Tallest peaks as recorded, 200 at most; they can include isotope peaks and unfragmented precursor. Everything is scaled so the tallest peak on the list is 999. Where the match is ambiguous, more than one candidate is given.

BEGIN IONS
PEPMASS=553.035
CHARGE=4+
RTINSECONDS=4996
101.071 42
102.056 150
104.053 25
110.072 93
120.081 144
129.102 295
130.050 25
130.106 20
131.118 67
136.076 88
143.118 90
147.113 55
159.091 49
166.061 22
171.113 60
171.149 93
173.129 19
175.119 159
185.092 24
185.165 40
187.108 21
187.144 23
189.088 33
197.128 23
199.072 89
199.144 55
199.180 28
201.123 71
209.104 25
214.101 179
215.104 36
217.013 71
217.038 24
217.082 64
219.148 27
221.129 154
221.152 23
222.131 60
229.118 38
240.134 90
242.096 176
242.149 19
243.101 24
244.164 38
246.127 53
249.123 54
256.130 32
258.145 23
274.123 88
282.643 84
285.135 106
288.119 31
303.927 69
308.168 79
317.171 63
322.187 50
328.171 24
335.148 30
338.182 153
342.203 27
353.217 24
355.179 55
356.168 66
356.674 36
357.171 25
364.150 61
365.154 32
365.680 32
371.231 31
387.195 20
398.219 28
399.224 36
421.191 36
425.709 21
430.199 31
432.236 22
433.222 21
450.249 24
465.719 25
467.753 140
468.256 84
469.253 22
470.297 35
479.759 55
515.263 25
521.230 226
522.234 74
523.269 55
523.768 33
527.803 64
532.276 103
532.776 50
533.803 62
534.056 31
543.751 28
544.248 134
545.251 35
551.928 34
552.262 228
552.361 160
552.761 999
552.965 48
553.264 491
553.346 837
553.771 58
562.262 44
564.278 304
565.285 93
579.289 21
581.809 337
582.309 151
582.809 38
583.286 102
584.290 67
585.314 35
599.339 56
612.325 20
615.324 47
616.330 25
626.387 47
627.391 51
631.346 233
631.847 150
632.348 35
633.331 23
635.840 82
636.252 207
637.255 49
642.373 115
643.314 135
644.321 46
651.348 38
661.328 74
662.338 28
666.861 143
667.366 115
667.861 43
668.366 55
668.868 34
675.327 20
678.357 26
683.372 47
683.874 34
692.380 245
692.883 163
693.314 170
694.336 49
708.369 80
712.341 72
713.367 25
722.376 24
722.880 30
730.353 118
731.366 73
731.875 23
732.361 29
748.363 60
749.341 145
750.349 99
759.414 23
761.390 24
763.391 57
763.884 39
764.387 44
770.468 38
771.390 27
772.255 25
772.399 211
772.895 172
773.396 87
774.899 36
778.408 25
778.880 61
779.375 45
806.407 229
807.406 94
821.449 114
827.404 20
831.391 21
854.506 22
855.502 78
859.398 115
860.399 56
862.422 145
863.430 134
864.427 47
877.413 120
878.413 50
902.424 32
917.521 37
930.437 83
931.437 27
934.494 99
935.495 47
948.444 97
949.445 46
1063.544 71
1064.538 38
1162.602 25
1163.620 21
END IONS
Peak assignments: 102.056: a1 | 120.081: imm F | 136.076: imm Y | 143.118: internal AV-CO | 171.113: internal AV | 171.149: internal VV-CO | 175.119: y1 | 187.108: internal VS | 189.088: internal SE-CO | 199.072: internal SE-H2O | 199.144: internal VV | 201.123: internal EV-CO | 217.082: internal SE | 229.118: internal EV | 240.134: internal EK-H2O | 249.123: a2 | 258.145: internal EK | 282.643: y4++ | 288.119: internal SEA | 338.182: y2 | 353.217: internal EKL-H2O | 365.680: b6-H2O++ | 371.231: internal EKL | 399.224: internal EAVV | 430.199: b7-H2O++ | 433.222: b3 | 465.719: b8-H2O++ | 467.753: y7++ | 468.256: y7++ isotope | 470.297: internal VEKL | 523.269: y8-H2O++ | 523.768: y8-H2O++ isotope | 532.276: y8++ | 532.776: y8++ isotope | 544.248: b4-H2O | 545.251: b4-H2O isotope | 562.262: b4 | 564.278: y4 | 565.285: y4 isotope | 581.809: y9++ | 582.309: y9++ isotope | 582.809: y9++ 2nd isotope | 631.346: y10++ | 631.847: y10++ isotope | 632.348: y10++ 2nd isotope | 633.331: a5 | 643.314: b5-H2O | 644.321: b5-H2O isotope | 661.328: b5 | 662.338: b5 isotope | 666.861: y11++ | 667.366: y11++ isotope | 667.861: y11++ 2nd isotope | 668.366: y11++ 3rd isotope | 693.314: y5 | 722.376: y12-H2O++ | 722.880: y12-H2O++ isotope | 730.353: b6-H2O | 748.363: b6 | 774.899: y13++ | 806.407: y6 | 807.406: y6 isotope | 859.398: b7-H2O | 860.399: b7-H2O isotope | 877.413: b7 | 878.413: b7 isotope | 930.437: b8-H2O | 931.437: b8-H2O isotope | 934.494: y7 | 935.495: y7 isotope | 948.444: b8 | 949.445: b8 isotope | 1063.544: y8 | 1064.538: y8 isotope | 1162.602: y9
Likeliest peptide: EFREVSEAVVEKLEPEYR
Probability correct: 99%
Calculated mass: 2208.1063 Da | Matched intensity: 38% | Bonds covered: 14 of 17 | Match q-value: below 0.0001 | Source protein: Basement membrane-specific heparan sulfate proteoglycan core protein (Hspg2, Q05793) | Position in protein: 107-124 | Organism: Mus musculus | Precursor neutral mass: 2208.111 Da

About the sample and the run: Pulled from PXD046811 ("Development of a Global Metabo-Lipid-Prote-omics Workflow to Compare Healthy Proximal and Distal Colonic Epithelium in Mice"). Organism of origin: Mus musculus. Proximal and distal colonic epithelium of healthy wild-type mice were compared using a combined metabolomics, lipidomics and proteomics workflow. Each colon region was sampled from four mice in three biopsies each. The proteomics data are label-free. Sample conditions: genotype: wild type; health: healthy. The digesting enzyme was trypsin. Which instrument and fragmentation? Q Exactive HF-X and HCD.